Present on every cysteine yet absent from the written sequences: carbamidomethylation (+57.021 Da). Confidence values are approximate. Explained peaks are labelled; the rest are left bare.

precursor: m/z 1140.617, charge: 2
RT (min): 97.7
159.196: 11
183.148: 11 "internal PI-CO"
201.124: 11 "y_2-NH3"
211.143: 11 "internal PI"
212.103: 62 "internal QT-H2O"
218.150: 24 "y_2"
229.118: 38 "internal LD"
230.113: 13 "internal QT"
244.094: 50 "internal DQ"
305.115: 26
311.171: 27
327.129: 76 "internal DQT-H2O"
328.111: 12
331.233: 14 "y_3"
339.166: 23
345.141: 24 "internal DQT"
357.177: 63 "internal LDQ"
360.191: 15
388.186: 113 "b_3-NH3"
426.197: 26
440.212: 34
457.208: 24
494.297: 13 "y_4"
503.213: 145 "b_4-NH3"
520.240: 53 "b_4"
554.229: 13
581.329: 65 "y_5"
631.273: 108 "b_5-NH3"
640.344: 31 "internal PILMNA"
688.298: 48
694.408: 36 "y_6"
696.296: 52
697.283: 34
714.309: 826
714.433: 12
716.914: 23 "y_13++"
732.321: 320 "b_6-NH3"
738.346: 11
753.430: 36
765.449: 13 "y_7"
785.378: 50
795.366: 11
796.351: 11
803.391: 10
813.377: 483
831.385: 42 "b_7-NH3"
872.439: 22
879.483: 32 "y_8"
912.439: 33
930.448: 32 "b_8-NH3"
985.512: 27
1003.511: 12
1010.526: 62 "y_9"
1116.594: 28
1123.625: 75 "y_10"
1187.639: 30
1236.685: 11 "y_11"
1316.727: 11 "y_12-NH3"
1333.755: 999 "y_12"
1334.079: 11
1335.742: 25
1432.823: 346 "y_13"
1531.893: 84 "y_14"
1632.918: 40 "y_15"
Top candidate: QYLDQTVVPILMNALSYLAK
Match confidence: 0.99
Matched intensity: 61% | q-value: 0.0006 | From protein: Dpy-30-like protein (PSYICH_LOCUS4060, A0A9P0G918) | Position in protein: 21-40 | Protein's organism: Psylliodes chrysocephalus | Observed mass: 2279.219 Da | Stretches of unproven order: Q1-D4, A19-K20

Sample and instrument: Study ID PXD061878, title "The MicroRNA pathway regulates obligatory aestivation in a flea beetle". Sampled organism(s): Psylliodes chrysocephalus. Experimental condition: material: whole body, adult females (pool of 4). Cleavage enzyme: trypsin. Peptides were fragmented with HCD and the spectra were recorded on Q Exactive.